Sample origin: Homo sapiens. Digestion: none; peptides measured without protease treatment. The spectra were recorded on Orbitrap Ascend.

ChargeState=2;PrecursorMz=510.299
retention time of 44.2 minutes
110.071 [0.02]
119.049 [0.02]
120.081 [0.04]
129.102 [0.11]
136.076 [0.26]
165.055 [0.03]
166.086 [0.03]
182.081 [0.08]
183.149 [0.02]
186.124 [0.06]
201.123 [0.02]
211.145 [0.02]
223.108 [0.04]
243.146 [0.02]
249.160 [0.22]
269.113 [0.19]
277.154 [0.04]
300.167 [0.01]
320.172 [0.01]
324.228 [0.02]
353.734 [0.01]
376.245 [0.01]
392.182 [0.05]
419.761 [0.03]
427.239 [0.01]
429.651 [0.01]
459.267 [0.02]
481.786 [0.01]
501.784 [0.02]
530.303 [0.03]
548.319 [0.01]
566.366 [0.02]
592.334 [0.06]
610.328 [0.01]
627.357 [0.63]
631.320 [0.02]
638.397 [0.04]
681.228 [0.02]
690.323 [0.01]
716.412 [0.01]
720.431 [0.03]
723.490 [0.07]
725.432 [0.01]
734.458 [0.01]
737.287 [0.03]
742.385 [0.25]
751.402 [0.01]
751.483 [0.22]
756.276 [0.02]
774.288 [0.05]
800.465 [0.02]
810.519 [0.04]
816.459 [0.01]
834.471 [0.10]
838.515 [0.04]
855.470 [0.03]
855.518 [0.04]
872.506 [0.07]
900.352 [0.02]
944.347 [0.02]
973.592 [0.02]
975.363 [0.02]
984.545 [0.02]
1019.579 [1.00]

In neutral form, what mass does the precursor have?
M = (m/z − 1.00728) × 2 = 1018.583 Da.

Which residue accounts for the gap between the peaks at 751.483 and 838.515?
The residue matching the gap of 87.032 is serine (S), residue mass 87.032.

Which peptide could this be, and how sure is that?
GKNKPLISY
Reliability: very high

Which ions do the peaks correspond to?
136.076: Imm-Y, 182.081: y1, 186.124: b2, 269.113: y2, 300.167: b3, 324.228: int. PLI, 376.245: b7^2+, 419.761: b8^2+, 481.786: y8^2+, 501.784: precursor-NH3^2+, 592.334: y5, 638.397: b6, 720.431: y6, 723.490: a7, 734.458: b7-NH3, 751.483: b7, 810.519: a8, 816.459: y7-H2O, 834.471: y7, 838.515: b8

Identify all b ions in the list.
b2, b3, b6, b7 and b8.

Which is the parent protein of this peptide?
Embigin (EMB, Q6PCB8), residues 163 to 171.

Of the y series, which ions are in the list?
y1, y2, y5, y6, y7 and y8.